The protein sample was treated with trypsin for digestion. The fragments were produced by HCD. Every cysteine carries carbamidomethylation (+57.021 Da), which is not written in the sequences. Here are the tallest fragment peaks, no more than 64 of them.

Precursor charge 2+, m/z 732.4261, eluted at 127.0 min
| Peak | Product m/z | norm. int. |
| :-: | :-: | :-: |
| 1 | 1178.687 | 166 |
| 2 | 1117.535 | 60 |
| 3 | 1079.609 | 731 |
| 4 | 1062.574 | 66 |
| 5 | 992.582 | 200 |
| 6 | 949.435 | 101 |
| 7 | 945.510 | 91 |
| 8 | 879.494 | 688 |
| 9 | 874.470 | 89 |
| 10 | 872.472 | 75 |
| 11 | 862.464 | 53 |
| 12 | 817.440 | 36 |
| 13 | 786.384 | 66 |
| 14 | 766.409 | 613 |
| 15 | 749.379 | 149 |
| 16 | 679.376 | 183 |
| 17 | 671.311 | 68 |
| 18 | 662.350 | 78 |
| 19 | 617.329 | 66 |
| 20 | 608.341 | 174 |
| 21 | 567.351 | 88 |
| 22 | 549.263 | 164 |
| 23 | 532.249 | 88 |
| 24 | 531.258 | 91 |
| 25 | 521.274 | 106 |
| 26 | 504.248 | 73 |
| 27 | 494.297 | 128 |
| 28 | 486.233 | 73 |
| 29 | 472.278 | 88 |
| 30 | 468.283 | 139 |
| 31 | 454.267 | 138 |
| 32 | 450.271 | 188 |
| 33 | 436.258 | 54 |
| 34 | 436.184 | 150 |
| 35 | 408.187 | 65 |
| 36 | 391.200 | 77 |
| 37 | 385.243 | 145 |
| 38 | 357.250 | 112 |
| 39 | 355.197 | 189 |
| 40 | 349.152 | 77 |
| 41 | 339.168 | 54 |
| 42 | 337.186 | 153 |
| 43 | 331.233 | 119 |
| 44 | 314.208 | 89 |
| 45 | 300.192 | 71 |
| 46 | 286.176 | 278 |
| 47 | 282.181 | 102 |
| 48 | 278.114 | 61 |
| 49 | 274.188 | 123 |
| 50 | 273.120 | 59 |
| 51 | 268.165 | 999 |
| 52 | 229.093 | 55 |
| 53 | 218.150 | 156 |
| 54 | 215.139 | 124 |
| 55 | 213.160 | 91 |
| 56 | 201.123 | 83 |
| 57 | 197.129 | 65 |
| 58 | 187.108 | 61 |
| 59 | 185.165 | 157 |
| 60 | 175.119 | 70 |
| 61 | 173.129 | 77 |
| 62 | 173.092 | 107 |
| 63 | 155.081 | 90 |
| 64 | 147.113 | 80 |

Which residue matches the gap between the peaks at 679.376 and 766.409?
That is a gap of 87.033, so it matches serine (S) (residue mass 87.032).

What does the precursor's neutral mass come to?
Multiplying (m/z − 1.00728) by 2 gives a neutral mass of 1462.838 Da.

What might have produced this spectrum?
ATLVSILSANYIAK (confidence 99%)

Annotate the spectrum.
{"y1": 147.113, "b2-H2O": 155.081, "b2": 173.092, "internal-LV-CO": 185.165, "internal-VS": 187.108, "internal-TL-H2O": 197.129, "y2-NH3": 201.123, "internal-LV": 213.160, "internal-TL": 215.139, "y2": 218.150, "b3-H2O": 268.165, "internal-SAN": 273.120, "internal-NY": 278.114, "internal-LVS-H2O": 282.181, "b3": 286.176, "internal-LVS": 300.192, "y3-NH3": 314.208, "y3": 331.233, "internal-ANY": 349.152, "a4": 357.250, "b4": 385.243, "internal-NYI": 391.200, "internal-SANY": 436.184, "b5-H2O": 454.267, "b5": 472.278, "y4": 494.297, "b6-H2O": 567.351, "y5": 608.341, "y6-NH3": 662.350, "y6": 679.376, "y7-NH3": 749.379, "y7": 766.409, "y8-NH3": 862.464, "y8": 879.494, "y9": 992.582, "y10-NH3": 1062.574, "y10": 1079.609, "y11": 1178.687}

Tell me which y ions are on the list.
y1, y2, y3, y4, y5, y6, y7, y8, y9, y10 and y11.

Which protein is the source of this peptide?
Glycine dehydrogenase (decarboxylating) (gcvP, Q6MPZ6, Bdellovibrio bacteriovorus), residues 778 to 791.

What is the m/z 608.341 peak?
That peak, m/z 608.341, is y5: the last 5 residues (NYIAK), charge 1+.

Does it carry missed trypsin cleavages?
No missed sites.